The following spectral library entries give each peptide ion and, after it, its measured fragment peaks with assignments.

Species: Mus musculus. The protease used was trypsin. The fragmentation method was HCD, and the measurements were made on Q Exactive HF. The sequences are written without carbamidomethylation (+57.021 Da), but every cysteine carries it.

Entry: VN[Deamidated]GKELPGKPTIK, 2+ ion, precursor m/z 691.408
110.072 31.4
129.102 54.5 [y1-H2O+]
130.087 11.5 [y1-NH3+]
131.082 12.8
131.118 13.3
147.113 19.5 [y1+]
159.078 7.8
175.119 19.9
186.089 11.3
186.125 10.5
213.236 5.7
225.125 7.6
229.120 11.5
242.151 10.5
249.100 11.0
257.125 13.3
260.199 6.8 [y2+]
267.109 17.4
283.142 15.5
283.179 15.2 [internal-PGK]
301.152 10.4 [internal-N[Deamidated]GK]
304.162 19.4
360.161 10.1
379.209 15.8
382.213 5.7 [b4-H2O+]
400.223 7.9 [b4+]
412.186 7.7
428.255 8.0
430.196 7.0 [internal-N[Deamidated]GKE]
440.288 6.3 [y4-H2O+]
458.298 40.7 [y4+]
504.247 7.1
508.258 10.1
511.255 16.7 [b5-H2O+]
529.264 18.7 [b5+]
543.275 15.4
555.856 6.3 [y10++]
571.260 89.3
584.357 26.4 [y11++]
594.364 18.3 [internal-PGKPTI]
614.356 7.6 [a6+]
624.341 7.5 [b6-H2O+]
626.286 13.6
626.781 15.5
633.286 9.9
641.873 38.5 [y12++]
642.353 48.1 [b6+]
659.827 8.0
660.345 7.1
674.324 10.5
682.406 21.6 [precursor-H2O++]
722.466 7.9 [y7-H2O+]
740.468 100.0 [y7+]
762.326 21.8
853.548 28.3 [y8+]
875.411 44.1
924.527 9.2 [b9+]
950.500 7.9
964.583 5.9 [y9-H2O+]
982.596 20.5 [y9+]
983.611 10.9
1004.452 44.7
1014.504 9.5
1141.512 51.0
Estimated confidence: 99%